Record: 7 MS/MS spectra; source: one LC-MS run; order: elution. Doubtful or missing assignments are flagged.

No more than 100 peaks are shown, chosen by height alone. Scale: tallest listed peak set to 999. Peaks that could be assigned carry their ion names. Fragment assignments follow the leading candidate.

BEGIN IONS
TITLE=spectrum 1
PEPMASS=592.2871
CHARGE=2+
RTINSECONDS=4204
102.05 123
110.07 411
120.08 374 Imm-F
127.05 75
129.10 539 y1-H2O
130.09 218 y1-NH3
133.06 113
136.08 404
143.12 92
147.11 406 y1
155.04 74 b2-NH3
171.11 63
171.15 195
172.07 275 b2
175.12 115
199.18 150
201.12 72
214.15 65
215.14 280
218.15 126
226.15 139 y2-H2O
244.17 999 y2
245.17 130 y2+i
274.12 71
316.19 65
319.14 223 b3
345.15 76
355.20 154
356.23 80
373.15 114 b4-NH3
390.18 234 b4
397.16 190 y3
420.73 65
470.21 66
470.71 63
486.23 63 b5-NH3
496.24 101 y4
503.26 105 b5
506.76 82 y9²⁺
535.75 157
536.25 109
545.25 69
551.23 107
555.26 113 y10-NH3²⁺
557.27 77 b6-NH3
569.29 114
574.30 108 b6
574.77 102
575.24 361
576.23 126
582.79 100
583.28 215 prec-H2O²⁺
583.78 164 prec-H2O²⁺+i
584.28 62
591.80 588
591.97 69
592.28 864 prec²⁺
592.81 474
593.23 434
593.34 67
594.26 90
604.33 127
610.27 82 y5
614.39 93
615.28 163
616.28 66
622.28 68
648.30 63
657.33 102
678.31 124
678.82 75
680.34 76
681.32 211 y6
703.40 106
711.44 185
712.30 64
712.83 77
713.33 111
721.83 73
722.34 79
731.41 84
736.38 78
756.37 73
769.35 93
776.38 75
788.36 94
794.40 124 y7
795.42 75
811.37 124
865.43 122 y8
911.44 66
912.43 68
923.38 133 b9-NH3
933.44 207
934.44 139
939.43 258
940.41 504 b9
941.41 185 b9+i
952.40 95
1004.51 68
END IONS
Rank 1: GNFAIANVEPK and an aluminium ion in place of three protons (+23.958 Da), position not fixed by the fragments 0.90

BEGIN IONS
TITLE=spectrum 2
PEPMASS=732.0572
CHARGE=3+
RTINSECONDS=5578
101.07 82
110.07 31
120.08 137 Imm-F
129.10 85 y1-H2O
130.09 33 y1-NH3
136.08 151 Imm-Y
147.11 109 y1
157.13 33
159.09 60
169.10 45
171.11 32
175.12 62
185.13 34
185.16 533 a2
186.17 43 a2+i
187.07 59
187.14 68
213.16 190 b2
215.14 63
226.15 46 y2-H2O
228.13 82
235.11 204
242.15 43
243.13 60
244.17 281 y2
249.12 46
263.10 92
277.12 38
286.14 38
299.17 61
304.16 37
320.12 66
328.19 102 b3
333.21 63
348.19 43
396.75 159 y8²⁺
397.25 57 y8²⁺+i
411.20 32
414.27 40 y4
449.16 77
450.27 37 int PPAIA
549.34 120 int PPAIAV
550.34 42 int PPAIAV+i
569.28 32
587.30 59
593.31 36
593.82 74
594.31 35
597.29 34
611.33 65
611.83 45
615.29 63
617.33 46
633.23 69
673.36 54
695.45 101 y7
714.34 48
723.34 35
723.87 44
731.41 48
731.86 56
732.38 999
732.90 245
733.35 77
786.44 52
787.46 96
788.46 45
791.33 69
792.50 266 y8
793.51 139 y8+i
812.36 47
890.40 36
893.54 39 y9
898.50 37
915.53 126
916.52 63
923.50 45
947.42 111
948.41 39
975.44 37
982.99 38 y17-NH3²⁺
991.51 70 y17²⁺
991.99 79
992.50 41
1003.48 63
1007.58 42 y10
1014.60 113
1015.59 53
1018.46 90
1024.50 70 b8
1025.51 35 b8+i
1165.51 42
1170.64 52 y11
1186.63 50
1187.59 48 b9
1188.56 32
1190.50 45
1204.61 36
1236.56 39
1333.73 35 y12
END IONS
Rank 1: LVDFSNK[Carbamidomethyl]YYNTPPAIAVPK 0.70

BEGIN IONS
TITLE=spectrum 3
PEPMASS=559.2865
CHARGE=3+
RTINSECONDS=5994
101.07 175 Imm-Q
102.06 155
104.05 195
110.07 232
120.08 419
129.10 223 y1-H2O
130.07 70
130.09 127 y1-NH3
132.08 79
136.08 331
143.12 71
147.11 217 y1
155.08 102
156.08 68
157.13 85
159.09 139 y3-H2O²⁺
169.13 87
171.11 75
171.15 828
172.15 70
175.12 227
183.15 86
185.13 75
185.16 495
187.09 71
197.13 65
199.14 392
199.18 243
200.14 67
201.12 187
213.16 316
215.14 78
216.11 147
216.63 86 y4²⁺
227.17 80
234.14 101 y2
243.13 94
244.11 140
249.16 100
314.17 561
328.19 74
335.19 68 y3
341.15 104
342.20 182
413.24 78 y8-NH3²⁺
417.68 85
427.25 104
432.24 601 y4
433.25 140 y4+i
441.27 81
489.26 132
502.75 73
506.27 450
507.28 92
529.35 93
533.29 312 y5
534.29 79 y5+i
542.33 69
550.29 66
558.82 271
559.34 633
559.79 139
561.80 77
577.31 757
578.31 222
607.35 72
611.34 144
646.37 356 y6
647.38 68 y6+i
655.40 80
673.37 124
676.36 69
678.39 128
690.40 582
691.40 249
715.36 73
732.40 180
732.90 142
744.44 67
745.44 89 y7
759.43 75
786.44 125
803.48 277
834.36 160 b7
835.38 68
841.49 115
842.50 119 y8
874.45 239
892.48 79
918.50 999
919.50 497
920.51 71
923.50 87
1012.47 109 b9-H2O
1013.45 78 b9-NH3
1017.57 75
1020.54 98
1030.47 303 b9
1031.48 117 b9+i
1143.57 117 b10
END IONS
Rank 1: DNQILPEPVITPTSK with an aluminium ion in place of three protons (+23.958 Da); the site is not settled 0.90

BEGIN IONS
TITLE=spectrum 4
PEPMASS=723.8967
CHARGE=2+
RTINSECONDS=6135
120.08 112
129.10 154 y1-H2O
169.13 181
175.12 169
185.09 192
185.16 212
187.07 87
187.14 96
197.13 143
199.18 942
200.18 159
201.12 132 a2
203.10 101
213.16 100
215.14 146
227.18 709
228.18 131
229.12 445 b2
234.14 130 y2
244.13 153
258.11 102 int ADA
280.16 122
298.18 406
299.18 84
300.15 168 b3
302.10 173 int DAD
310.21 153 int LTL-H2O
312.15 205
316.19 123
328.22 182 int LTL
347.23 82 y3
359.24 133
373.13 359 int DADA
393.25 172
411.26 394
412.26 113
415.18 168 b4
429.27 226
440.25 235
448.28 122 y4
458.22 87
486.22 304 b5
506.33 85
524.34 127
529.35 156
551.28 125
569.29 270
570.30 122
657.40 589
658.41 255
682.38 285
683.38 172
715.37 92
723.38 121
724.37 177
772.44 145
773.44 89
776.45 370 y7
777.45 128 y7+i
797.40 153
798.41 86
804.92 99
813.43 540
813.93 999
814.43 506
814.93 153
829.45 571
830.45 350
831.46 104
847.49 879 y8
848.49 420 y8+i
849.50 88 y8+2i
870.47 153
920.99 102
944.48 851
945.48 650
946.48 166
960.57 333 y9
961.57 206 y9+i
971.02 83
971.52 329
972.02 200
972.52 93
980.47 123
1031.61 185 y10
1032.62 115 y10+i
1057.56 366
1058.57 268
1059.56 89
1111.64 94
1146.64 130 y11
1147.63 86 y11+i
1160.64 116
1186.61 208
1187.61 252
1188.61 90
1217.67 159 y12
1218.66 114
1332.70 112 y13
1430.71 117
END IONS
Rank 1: IDADAIASQLTLSK isolated at M+1 0.99

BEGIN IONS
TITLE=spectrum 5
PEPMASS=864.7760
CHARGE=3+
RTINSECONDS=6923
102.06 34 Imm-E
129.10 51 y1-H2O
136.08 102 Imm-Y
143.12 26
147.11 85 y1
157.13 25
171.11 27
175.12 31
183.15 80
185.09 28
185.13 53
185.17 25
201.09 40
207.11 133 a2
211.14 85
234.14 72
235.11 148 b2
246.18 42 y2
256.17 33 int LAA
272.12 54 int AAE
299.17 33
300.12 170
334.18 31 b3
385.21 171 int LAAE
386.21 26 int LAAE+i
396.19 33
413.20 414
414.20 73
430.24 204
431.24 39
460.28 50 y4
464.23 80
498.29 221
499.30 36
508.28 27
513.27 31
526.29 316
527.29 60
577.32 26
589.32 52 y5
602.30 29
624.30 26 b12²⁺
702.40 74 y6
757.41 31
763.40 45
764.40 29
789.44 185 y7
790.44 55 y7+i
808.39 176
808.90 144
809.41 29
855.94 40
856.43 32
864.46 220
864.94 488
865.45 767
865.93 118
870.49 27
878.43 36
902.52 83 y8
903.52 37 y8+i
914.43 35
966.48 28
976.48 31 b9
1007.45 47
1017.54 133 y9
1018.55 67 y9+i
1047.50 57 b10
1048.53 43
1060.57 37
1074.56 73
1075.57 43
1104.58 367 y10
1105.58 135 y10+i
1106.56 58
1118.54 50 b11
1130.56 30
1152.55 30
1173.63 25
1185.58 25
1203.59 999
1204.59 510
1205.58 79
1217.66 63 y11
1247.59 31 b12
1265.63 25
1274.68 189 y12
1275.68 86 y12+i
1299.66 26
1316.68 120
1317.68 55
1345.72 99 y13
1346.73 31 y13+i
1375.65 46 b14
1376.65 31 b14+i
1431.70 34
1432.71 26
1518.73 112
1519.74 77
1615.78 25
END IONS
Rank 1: AYVDN[Deamidated]GNKLAAEAGLSDLSLEDVVK 0.75; alternatively AYVDNGN[Deamidated]KLAAEAGLSDLSLEDVVK 0.15

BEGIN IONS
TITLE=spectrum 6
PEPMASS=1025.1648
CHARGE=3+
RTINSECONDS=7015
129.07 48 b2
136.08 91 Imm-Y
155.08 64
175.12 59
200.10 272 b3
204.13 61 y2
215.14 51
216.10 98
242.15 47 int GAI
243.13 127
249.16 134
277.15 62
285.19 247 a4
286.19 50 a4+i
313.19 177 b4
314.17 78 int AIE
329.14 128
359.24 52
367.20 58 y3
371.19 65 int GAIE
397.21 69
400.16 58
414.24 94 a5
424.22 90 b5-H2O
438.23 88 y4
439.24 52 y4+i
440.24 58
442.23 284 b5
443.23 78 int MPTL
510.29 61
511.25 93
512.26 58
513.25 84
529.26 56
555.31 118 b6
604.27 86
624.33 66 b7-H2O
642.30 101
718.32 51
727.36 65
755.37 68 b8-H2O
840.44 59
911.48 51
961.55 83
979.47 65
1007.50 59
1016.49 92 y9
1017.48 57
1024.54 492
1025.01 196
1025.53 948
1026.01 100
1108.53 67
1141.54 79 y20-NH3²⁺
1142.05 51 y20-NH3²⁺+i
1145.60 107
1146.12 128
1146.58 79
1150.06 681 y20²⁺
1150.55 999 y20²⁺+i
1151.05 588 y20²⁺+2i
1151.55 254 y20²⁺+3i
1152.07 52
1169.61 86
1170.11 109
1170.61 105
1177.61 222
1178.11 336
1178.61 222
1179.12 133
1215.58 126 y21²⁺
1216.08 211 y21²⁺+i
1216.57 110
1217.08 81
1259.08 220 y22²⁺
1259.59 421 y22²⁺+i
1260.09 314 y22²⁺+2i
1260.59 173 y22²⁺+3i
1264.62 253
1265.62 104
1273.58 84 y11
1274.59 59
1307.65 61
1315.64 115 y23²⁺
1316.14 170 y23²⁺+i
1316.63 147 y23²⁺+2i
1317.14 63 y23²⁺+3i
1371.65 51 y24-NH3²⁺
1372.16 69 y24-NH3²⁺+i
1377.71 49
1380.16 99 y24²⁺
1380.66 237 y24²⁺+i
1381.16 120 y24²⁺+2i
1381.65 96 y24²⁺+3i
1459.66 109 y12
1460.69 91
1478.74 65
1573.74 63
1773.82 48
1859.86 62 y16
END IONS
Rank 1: AGAIELSMPTLQSAELWQESGRYDAYGK isolated at M+2 0.99

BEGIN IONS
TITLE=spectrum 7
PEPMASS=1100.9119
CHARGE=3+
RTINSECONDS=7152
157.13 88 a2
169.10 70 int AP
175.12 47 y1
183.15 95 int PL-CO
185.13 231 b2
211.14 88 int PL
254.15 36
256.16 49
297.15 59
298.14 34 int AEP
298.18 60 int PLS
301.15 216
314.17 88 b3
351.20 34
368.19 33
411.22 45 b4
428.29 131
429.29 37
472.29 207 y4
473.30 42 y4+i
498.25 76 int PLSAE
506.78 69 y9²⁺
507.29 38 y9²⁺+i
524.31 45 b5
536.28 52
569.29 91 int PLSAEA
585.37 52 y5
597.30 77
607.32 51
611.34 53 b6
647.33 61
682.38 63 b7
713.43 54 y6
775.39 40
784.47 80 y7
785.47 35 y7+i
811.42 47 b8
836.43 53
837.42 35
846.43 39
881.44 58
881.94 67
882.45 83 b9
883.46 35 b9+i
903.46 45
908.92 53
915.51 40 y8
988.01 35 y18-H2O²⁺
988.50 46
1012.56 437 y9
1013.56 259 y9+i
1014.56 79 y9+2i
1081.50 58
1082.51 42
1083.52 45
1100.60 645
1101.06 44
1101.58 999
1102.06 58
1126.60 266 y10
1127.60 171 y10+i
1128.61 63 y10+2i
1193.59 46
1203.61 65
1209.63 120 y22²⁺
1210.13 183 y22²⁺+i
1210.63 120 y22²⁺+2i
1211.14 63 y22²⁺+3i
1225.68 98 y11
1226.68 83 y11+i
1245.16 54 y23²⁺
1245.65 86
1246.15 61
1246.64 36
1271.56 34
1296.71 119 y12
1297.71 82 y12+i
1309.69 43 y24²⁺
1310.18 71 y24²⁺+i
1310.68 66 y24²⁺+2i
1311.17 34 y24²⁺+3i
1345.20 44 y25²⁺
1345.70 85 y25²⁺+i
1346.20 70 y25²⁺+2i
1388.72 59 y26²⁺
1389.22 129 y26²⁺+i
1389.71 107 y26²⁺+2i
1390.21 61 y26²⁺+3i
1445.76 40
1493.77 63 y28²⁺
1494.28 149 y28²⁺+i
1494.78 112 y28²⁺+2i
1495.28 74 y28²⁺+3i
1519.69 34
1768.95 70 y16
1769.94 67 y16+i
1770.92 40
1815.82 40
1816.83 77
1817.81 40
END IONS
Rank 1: LAEPLSAEAPLNTHSPDFIAVNPMAQIPSIR isolated at M+1 0.90

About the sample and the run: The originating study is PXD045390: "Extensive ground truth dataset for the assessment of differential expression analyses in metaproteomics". FASP (pure cultures, matrix 1) or S-Trap (matrices 2, 3) lysis and tryptic digestion, C18 desalting; peptides mixed at defined ratios; 1 µg on 75 cm C18 nanoLC, 140 min gradient, Orbitrap Exploris 480 DDA top15. Cleavage enzyme: trypsin. Run on Orbitrap Exploris 480, fragmented with HCD.